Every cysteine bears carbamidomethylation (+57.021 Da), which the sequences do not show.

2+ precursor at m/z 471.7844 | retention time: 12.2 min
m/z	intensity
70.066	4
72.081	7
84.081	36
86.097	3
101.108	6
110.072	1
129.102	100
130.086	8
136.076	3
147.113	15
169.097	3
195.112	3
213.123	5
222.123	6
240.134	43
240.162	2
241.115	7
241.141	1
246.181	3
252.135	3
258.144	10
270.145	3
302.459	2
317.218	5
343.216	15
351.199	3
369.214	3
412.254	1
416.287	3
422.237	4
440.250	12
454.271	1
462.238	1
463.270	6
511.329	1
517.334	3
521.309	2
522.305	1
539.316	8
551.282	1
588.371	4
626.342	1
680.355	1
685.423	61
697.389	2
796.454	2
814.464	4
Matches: {"KEPATVAVK": "99%"}
Modified residues: none | Elemental formula: C42H75N11O13 | Precursor error: -0.4 ppm | Matched intensity: 90% | Measured neutral mass: 941.554 Da
Peak identities: 70.066 = imm(P) | 72.081 = imm(V) | 84.081 = imm(K-NH3) | 101.108 = a1 | 129.102 = y1-H2O | 130.086 = y1-NH3 | 147.113 = y1 | 169.097 = internal-PA | 240.134 = b2-H2O | 241.115 = b2-NH3 | 246.181 = y2 | 252.135 = internal-PAT-H2O | 258.144 = b2 | 270.145 = internal-PAT | 317.218 = y3 | 343.216 = y7++ | 369.214 = internal-PATV | 416.287 = y4 | 440.250 = internal-PATVA | 463.270 = p-NH3++ | 517.334 = y5 | 539.316 = internal-PATVAV | 588.371 = y6 | 680.355 = b7-NH3 | 685.423 = y7 | 697.389 = b7 | 796.454 = b8 | 814.464 = y8

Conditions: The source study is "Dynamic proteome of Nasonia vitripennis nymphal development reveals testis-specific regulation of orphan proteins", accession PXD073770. This sample is of Nasonia vitripennis origin. The peptides come from proteins digested with trypsin. The instrument was Q Exactive HF.